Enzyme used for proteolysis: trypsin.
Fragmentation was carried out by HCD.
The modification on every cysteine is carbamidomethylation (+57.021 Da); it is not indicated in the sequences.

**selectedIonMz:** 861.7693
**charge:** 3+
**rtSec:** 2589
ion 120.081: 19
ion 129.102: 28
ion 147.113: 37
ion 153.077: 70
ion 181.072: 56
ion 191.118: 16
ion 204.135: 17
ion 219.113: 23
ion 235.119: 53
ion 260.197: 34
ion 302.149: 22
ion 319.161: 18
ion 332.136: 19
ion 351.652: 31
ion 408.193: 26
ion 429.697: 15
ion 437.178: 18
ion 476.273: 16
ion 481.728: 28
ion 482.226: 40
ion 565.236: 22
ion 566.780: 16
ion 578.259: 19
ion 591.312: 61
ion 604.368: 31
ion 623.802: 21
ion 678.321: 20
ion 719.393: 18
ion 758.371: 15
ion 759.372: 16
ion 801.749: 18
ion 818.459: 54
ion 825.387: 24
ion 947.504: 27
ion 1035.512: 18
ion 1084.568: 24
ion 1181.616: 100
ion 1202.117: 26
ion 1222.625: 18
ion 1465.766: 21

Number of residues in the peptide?
It contains 22 residues.

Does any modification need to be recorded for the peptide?
Yes, it bears carbamylation on the N-terminus.

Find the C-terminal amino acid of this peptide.
That is lysine (K).

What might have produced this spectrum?
[+43.0058]-HPDSHQLFIGNLPHEVDKSELK
Confidence in the match: almost certain

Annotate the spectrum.
147.11,y1
260.20,y2
476.27,y4
604.37,y5
719.39,y6
818.46,y7
947.50,y8
1084.57,y9
1181.62,y10
591.31,y10++
1465.77,y13
1202.12,y21++
801.75,y21+++
181.07,b1
429.70,b7++
129.10,y1-H2O
153.08,a1
235.12,internal PH
437.18,internal PDSH
565.24,internal PDSHQ
578.26,internal PHEVD
678.32,internal PDSHQL
120.08,immonium F